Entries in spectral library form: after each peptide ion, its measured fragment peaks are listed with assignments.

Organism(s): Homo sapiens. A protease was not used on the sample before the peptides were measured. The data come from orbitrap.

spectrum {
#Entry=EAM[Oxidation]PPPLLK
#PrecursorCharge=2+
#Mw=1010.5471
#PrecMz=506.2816
|| mz || intensity (%) || assignment ||
|| 70.065 || 14 || immonium P ||
|| 72.081 || 4 ||  ||
|| 84.082 || 3 || immonium K-NH3 ||
|| 86.097 || 19 || immonium L/I ||
|| 120.048 || 3 ||  ||
|| 120.081 || 3 ||  ||
|| 126.055 || 3 ||  ||
|| 129.103 || 5 || y1-H2O ||
|| 130.086 || 4 || y1-NH3 ||
|| 138.055 || 2 ||  ||
|| 147.113 || 8 || y1 ||
|| 155.081 || 3 ||  ||
|| 165.066 || 2 ||  ||
|| 169.098 || 3 ||  ||
|| 171.113 || 2 ||  ||
|| 173.092 || 4 || a2 ||
|| 175.119 || 7 ||  ||
|| 183.076 || 3 || b2-H2O ||
|| 185.165 || 3 ||  ||
|| 186.124 || 13 ||  ||
|| 187.108 || 11 ||  ||
|| 201.088 || 3 || b2 ||
|| 211.143 || 3 || internal-PL ||
|| 213.159 || 2 ||  ||
|| 214.119 || 7 ||  ||
|| 215.103 || 15 ||  ||
|| 215.139 || 4 ||  ||
|| 216.715 || 3 ||  ||
|| 219.080 || 2 || internal-AM[Oxidation] ||
|| 238.119 || 5 ||  ||
|| 260.197 || 4 || y2 ||
|| 266.114 || 9 ||  ||
|| 284.126 || 5 || b3-CH4SO ||
|| 288.203 || 7 ||  ||
|| 328.187 || 11 ||  ||
|| 330.113 || 30 || b3-H2O ||
|| 348.121 || 4 || b3 ||
|| 405.249 || 5 || internal-PPPL ||
|| 421.280 || 2 || internal-PPLL ||
|| 428.263 || 3 ||  ||
|| 439.292 || 2 ||  ||
|| 442.277 || 4 ||  ||
|| 470.334 || 13 || y4 ||
|| 490.335 || 1 ||  ||
|| 518.336 || 8 || internal-PPPLL ||
|| 531.291 || 3 ||  ||
|| 536.348 || 5 ||  ||
|| 567.387 || 34 || y5 ||
|| 584.389 || 41 ||  ||
|| 632.333 || 7 ||  ||
|| 646.430 || 5 ||  ||
|| 664.440 || 100 || y6 ||
|| 670.357 || 3 ||  ||
|| 683.453 || 13 ||  ||
|| 685.400 || 13 ||  ||
|| 729.389 || 19 ||  ||
|| 747.476 || 15 || y7-CH4SO ||
|| 770.453 || 5 ||  ||
|| 783.433 || 4 ||  ||
|| 796.545 || 8 ||  ||
|| 798.482 || 14 ||  ||
|| 811.469 || 7 || y7 ||
|| 929.548 || 19 ||  ||
|| 947.553 || 6 ||  ||
}
Confidence: 99%

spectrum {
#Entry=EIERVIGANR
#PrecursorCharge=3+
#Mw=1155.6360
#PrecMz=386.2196
|| mz || intensity (%) || assignment ||
|| 84.044 || 11 || immonium E-H2O ||
|| 84.082 || 9 ||  ||
|| 84.112 || 2 ||  ||
|| 86.097 || 85 || immonium L/I ||
|| 101.072 || 6 || internal-GA-CO ||
|| 102.056 || 10 || a1 ||
|| 110.072 || 5 ||  ||
|| 112.087 || 9 || immonium R-NH3 ||
|| 116.071 || 4 ||  ||
|| 120.081 || 8 ||  ||
|| 129.066 || 10 || internal-GA ||
|| 129.103 || 25 ||  ||
|| 159.077 || 3 ||  ||
|| 159.113 || 3 ||  ||
|| 160.043 || 3 ||  ||
|| 173.128 || 4 ||  ||
|| 175.119 || 30 || y1 ||
|| 181.097 || 4 ||  ||
|| 183.112 || 4 ||  ||
|| 185.164 || 3 ||  ||
|| 197.129 || 23 ||  ||
|| 201.123 || 7 ||  ||
|| 215.139 || 10 || a2 ||
|| 217.486 || 4 ||  ||
|| 225.124 || 14 || b2-H2O ||
|| 228.182 || 8 ||  ||
|| 229.166 || 4 ||  ||
|| 239.150 || 5 ||  ||
|| 240.135 || 9 ||  ||
|| 255.108 || 5 ||  ||
|| 255.637 || 12 || b4-H2O 2+ ||
|| 257.246 || 5 ||  ||
|| 269.125 || 3 ||  ||
|| 272.135 || 6 || y2-NH3 ||
|| 286.152 || 6 || internal-ER ||
|| 289.161 || 5 || y2 ||
|| 291.171 || 5 ||  ||
|| 304.162 || 11 ||  ||
|| 315.176 || 5 ||  ||
|| 351.201 || 3 ||  ||
|| 354.166 || 3 || b3-H2O ||
|| 357.219 || 3 ||  ||
|| 360.197 || 6 || y3 ||
|| 368.145 || 4 ||  ||
|| 377.732 || 31 ||  ||
|| 378.225 || 15 ||  ||
|| 393.239 || 10 || y7 2+ ||
|| 400.191 || 6 || y4-NH3 ||
|| 403.229 || 30 ||  ||
|| 417.220 || 100 || y4 ||
|| 485.279 || 2 ||  ||
|| 499.804 || 3 ||  ||
|| 510.268 || 81 || b4-H2O ||
|| 514.298 || 5 || y9 2+ ||
|| 516.314 || 28 ||  ||
|| 530.306 || 12 || y5 ||
|| 581.340 || 21 ||  ||
|| 609.336 || 34 || b5-H2O ||
|| 629.371 || 3 || y6 ||
|| 644.405 || 6 ||  ||
|| 887.490 || 7 ||  ||
|| 896.498 || 8 || y8-H2O ||
|| 914.518 || 52 || y8 ||
|| 1010.563 || 5 || y9-NH3 ||
}
Confidence: 99%

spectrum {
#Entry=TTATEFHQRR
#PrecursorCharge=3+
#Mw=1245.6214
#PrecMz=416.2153
|| mz || intensity (%) || assignment ||
|| 110.072 || 4 || immonium H ||
|| 112.087 || 1 || immonium R-NH3 ||
|| 113.071 || 1 ||  ||
|| 129.102 || 3 ||  ||
|| 130.087 || 15 ||  ||
|| 145.097 || 4 || internal-TA-CO ||
|| 155.081 || 3 || internal-TA-H2O ||
|| 157.097 || 5 ||  ||
|| 173.092 || 3 || internal-TA ||
|| 175.106 || 9 || a2 ||
|| 175.120 || 3 || y1 ||
|| 185.092 || 6 || b2-H2O ||
|| 203.103 || 6 || b2 ||
|| 223.143 || 3 ||  ||
|| 226.144 || 18 ||  ||
|| 236.127 || 2 ||  ||
|| 243.098 || 10 ||  ||
|| 252.124 || 8 ||  ||
|| 254.139 || 7 ||  ||
|| 256.128 || 2 || b3-H2O ||
|| 270.134 || 2 ||  ||
|| 284.123 || 2 ||  ||
|| 297.180 || 2 ||  ||
|| 298.672 || 1 || y4 2+ ||
|| 315.191 || 3 ||  ||
|| 317.144 || 2 ||  ||
|| 325.174 || 2 ||  ||
|| 327.156 || 2 ||  ||
|| 339.196 || 1 ||  ||
|| 343.185 || 2 ||  ||
|| 395.535 || 6 ||  ||
|| 398.223 || 2 ||  ||
|| 442.250 || 2 || y3-NH3 ||
|| 551.279 || 2 ||  ||
|| 579.308 || 3 || y4-NH3 ||
|| 726.379 || 3 || y5-NH3 ||
|| 743.408 || 12 || y5 ||
|| 832.459 || 1 ||  ||
|| 872.450 || 6 || y6 ||
|| 888.429 || 3 ||  ||
|| 956.470 || 6 || y7-NH3 ||
|| 973.498 || 31 || y7 ||
|| 983.491 || 2 ||  ||
|| 1009.492 || 3 ||  ||
|| 1026.505 || 12 ||  ||
|| 1044.534 || 100 || y8 ||
|| 1127.566 || 9 || y9-H2O ||
|| 1145.583 || 34 || y9 ||
|| 1155.560 || 6 ||  ||
|| 1166.582 || 2 ||  ||
}
Confidence: 99%

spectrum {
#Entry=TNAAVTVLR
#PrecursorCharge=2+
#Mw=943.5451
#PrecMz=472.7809
|| mz || intensity (%) || assignment ||
|| 72.081 || 20 || immonium V ||
|| 74.061 || 28 || a1 ||
|| 84.045 || 5 ||  ||
|| 84.081 || 2 ||  ||
|| 86.097 || 34 || immonium L/I ||
|| 87.056 || 3 || immonium N ||
|| 88.040 || 2 ||  ||
|| 101.072 || 3 ||  ||
|| 113.035 || 5 ||  ||
|| 115.087 || 2 ||  ||
|| 129.066 || 13 ||  ||
|| 129.103 || 6 ||  ||
|| 139.124 || 10 ||  ||
|| 157.134 || 4 ||  ||
|| 159.113 || 3 ||  ||
|| 172.072 || 6 ||  ||
|| 173.093 || 3 ||  ||
|| 173.129 || 3 || internal-VT-CO ||
|| 175.119 || 21 || y1 ||
|| 181.060 || 6 ||  ||
|| 185.129 || 2 ||  ||
|| 185.165 || 24 || internal-VL-CO ||
|| 187.108 || 4 ||  ||
|| 198.088 || 5 || b2-H2O ||
|| 199.072 || 10 || b2-NH3 ||
|| 201.124 || 5 || internal-VT ||
|| 213.160 || 10 || internal-VL ||
|| 215.139 || 3 ||  ||
|| 216.099 || 69 || b2 ||
|| 217.010 || 3 ||  ||
|| 239.155 || 4 ||  ||
|| 242.113 || 9 ||  ||
|| 252.097 || 2 ||  ||
|| 254.149 || 3 ||  ||
|| 257.123 || 3 || internal-NAA ||
|| 269.124 || 6 || b3-H2O ||
|| 270.108 || 9 || b3-NH3 ||
|| 271.177 || 7 || y2-NH3 ||
|| 282.182 || 2 || internal-VTV-H2O ||
|| 285.156 || 2 ||  ||
|| 287.135 || 35 || b3 ||
|| 288.202 || 7 || y2 ||
|| 300.192 || 2 || internal-VTV ||
|| 313.151 || 33 ||  ||
|| 315.177 || 8 ||  ||
|| 333.177 || 2 ||  ||
|| 340.160 || 3 || b4-H2O ||
|| 341.146 || 27 || b4-NH3 ||
|| 351.643 || 2 ||  ||
|| 358.172 || 8 || b4 ||
|| 371.168 || 6 ||  ||
|| 375.199 || 9 ||  ||
|| 387.271 || 7 || y3 ||
|| 434.225 || 7 ||  ||
|| 488.320 || 69 || y4 ||
|| 572.353 || 4 ||  ||
|| 587.389 || 94 || y5 ||
|| 644.363 || 14 ||  ||
|| 658.423 || 81 || y6 ||
|| 673.399 || 8 ||  ||
|| 729.460 || 100 || y7 ||
|| 731.395 || 24 ||  ||
|| 772.469 || 2 ||  ||
|| 843.505 || 6 || y8 ||
}
Confidence: 99%

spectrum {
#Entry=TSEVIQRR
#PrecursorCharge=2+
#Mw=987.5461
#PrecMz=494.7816
|| mz || intensity (%) || assignment ||
|| 70.065 || 25 ||  ||
|| 72.045 || 7 ||  ||
|| 72.082 || 14 || immonium V ||
|| 74.061 || 40 || a1 ||
|| 84.045 || 7 || immonium E-H2O ||
|| 84.082 || 28 ||  ||
|| 86.061 || 9 ||  ||
|| 86.097 || 13 || immonium L/I ||
|| 102.056 || 13 || immonium E ||
|| 104.071 || 10 ||  ||
|| 110.072 || 12 ||  ||
|| 112.088 || 16 || immonium R-NH3 ||
|| 115.087 || 6 ||  ||
|| 116.071 || 10 ||  ||
|| 122.081 || 7 ||  ||
|| 129.103 || 50 ||  ||
|| 130.086 || 7 ||  ||
|| 143.082 || 8 ||  ||
|| 147.113 || 8 ||  ||
|| 161.092 || 20 || a2 ||
|| 171.076 || 19 || b2-H2O ||
|| 173.092 || 6 ||  ||
|| 175.120 || 48 || y1 ||
|| 183.113 || 8 ||  ||
|| 185.092 || 17 ||  ||
|| 189.087 || 25 || b2 ||
|| 199.072 || 7 ||  ||
|| 199.108 || 7 ||  ||
|| 201.124 || 20 ||  ||
|| 217.080 || 10 ||  ||
|| 261.156 || 17 ||  ||
|| 300.119 || 23 || b3-H2O ||
|| 309.155 || 5 ||  ||
|| 313.187 || 6 ||  ||
|| 317.146 || 20 ||  ||
|| 318.129 || 21 || b3 ||
|| 349.044 || 13 ||  ||
|| 376.219 || 8 ||  ||
|| 400.741 || 11 || y6 2+ ||
|| 410.193 || 7 ||  ||
|| 417.201 || 11 || b4 ||
|| 433.166 || 17 ||  ||
|| 434.196 || 9 ||  ||
|| 442.254 || 16 || y3-NH3 ||
|| 442.728 || 7 ||  ||
|| 457.230 || 7 ||  ||
|| 476.220 || 28 ||  ||
|| 482.239 || 7 ||  ||
|| 555.337 || 44 || y4-NH3 ||
|| 572.364 || 6 || y4 ||
|| 603.347 || 5 ||  ||
|| 654.406 || 27 || y5-NH3 ||
|| 655.320 || 7 ||  ||
|| 671.430 || 66 || y5 ||
|| 746.440 || 11 ||  ||
|| 759.375 || 10 ||  ||
|| 783.450 || 25 || y6-NH3 ||
|| 814.443 || 15 || b7 ||
|| 832.453 || 19 ||  ||
|| 870.478 || 10 || y7-NH3 ||
|| 870.541 || 6 ||  ||
|| 887.511 || 29 || y7 ||
|| 944.528 || 100 ||  ||
|| 970.549 || 64 ||  ||
}
Confidence: 99%

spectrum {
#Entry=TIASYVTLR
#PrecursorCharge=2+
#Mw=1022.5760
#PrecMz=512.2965
|| mz || intensity (%) || assignment ||
|| 72.081 || 3 || immonium V ||
|| 74.061 || 6 || a1 ||
|| 86.097 || 14 || immonium L/I ||
|| 101.071 || 5 ||  ||
|| 118.086 || 2 ||  ||
|| 120.081 || 2 ||  ||
|| 129.103 || 4 ||  ||
|| 136.076 || 23 || immonium Y ||
|| 142.123 || 2 ||  ||
|| 160.043 || 2 ||  ||
|| 175.120 || 5 || y1 ||
|| 183.149 || 1 ||  ||
|| 185.092 || 1 ||  ||
|| 187.145 || 85 || a2 ||
|| 201.124 || 2 || internal-VT ||
|| 213.087 || 2 ||  ||
|| 215.140 || 22 || b2 ||
|| 246.182 || 2 ||  ||
|| 248.034 || 2 ||  ||
|| 249.160 || 17 ||  ||
|| 277.155 || 6 ||  ||
|| 285.228 || 3 ||  ||
|| 286.177 || 2 || b3 ||
|| 292.061 || 1 ||  ||
|| 300.120 || 2 ||  ||
|| 304.129 || 1 ||  ||
|| 326.169 || 2 ||  ||
|| 333.214 || 2 ||  ||
|| 336.086 || 3 ||  ||
|| 364.187 || 2 || internal-YVT ||
|| 372.224 || 2 || y3-NH3 ||
|| 380.113 || 2 ||  ||
|| 385.208 || 1 ||  ||
|| 389.251 || 4 || y3 ||
|| 413.202 || 3 ||  ||
|| 424.140 || 15 ||  ||
|| 439.165 || 2 ||  ||
|| 446.297 || 1 ||  ||
|| 469.174 || 17 ||  ||
|| 488.320 || 5 || y4 ||
|| 500.239 || 2 ||  ||
|| 561.318 || 2 ||  ||
|| 629.337 || 1 ||  ||
|| 651.383 || 8 || y5 ||
|| 658.381 || 2 ||  ||
|| 659.381 || 7 ||  ||
|| 728.400 || 1 ||  ||
|| 738.415 || 23 || y6 ||
|| 745.410 || 3 ||  ||
|| 746.413 || 12 ||  ||
|| 761.235 || 4 ||  ||
|| 791.445 || 3 || y7-H2O ||
|| 792.437 || 2 ||  ||
|| 809.457 || 100 || y7 ||
|| 812.465 || 3 ||  ||
|| 859.492 || 2 ||  ||
|| 909.521 || 3 ||  ||
|| 1022.535 || 4 ||  ||
}
Confidence: 99%